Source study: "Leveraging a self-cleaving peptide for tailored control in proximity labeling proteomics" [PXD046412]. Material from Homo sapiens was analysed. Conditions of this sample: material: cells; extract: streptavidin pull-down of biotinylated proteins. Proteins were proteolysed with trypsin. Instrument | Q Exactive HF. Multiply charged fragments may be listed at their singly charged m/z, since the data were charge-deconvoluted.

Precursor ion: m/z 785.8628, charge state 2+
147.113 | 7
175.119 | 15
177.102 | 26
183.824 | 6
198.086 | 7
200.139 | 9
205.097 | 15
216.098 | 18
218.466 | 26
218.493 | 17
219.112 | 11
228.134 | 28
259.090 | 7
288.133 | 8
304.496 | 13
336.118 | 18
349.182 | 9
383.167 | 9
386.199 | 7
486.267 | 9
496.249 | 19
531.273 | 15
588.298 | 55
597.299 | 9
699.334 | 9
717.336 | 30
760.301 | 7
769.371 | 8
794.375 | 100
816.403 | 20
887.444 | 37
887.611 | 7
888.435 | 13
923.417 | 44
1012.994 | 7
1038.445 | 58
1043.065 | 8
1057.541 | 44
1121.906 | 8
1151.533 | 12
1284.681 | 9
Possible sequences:
1. GFTNLDEPSNFSSR (0.99)
Modified residues: none | Elemental formula: C67H99N19O25 | Theoretical neutral mass: 1569.7059 Da | Matched intensity: 39% | Bonds covered: 8 of 13 | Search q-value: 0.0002 | Order not shown by the fragments: G1-F2, T3-N4, P8-N10
Peak annotations: y1 = 175.119 | a2 = 177.102 | b2 = 205.097 | b3-H2O = 288.133 | y3 = 349.182 | y4 = 496.249 | y7 = 794.375 | y8 = 923.417 | y9 = 1038.445 | y10 = 1151.533